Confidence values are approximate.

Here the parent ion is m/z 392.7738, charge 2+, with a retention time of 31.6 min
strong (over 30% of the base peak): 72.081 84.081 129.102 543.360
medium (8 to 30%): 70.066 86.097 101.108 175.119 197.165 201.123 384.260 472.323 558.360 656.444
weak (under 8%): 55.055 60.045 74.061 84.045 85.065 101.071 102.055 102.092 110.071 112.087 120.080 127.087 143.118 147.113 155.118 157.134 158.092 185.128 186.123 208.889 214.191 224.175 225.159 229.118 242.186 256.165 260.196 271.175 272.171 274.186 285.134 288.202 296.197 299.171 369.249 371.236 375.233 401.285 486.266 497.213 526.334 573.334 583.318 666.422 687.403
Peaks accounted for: 84.081 is immonium K-NH3, 543.360 is y5, 656.444 is y6, 86.097 is immonium L/I, 175.119 is y1, 472.323 is y4, 384.260 is b4, 101.108 is a1, 271.175 is y2-NH3, 256.165 is LAA internal, 288.202 is y2, 225.159 is b2-NH3, 224.175 is b2-H2O, 242.186 is b2, 401.285 is y3, 158.092 is y1-NH3, 214.191 is a2, 369.249 is LAAI internal, 526.334 is y5-NH3, 112.087 is immonium R-NH3, 296.197 is b3-NH3
ID: KLAAILR
Probability: 0.99
Mods: none; Calculated mass: 783.5331 Da; Precursor mass error: -0.0 ppm; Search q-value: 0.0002; Protein: LmbE family protein (RAM_03225, A0A9R0NR70); Residues: 107-113

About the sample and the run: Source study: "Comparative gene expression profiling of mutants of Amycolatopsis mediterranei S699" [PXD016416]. Taxonomy: Amycolatopsis mediterranei S699. Cleaved with trypsin. Instrument of acquisition: Q Exactive.